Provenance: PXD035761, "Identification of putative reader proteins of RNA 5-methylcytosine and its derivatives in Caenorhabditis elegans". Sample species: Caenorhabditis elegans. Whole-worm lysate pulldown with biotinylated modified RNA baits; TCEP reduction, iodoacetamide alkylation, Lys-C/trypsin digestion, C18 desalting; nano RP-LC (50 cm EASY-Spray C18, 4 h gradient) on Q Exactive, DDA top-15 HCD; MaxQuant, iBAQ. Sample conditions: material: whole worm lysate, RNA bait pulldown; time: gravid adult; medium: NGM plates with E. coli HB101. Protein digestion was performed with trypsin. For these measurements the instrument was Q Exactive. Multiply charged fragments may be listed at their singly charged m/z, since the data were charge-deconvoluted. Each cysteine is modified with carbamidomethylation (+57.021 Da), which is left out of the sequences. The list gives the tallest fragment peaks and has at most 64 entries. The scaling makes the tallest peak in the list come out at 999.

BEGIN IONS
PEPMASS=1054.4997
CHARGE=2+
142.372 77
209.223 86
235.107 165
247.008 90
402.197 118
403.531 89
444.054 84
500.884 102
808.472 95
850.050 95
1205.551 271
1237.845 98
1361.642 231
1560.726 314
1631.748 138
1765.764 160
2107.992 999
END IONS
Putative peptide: AYIEAGAAGVHYEDQLGSEK
Match probability: 90%
Modified residues: none; Chemical formula: C92H138N24O33; Monoisotopic mass: 2106.9858 Da; Error: -0.5 ppm; Backbone bonds with an ion: 5 of 19; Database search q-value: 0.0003; Measured neutral mass: 2106.985 Da
Assignments: b2 235.107; y4-H2O 402.197; y10 1205.551; y12 1361.642; y15 1560.726; y16 1631.748; prec 2107.992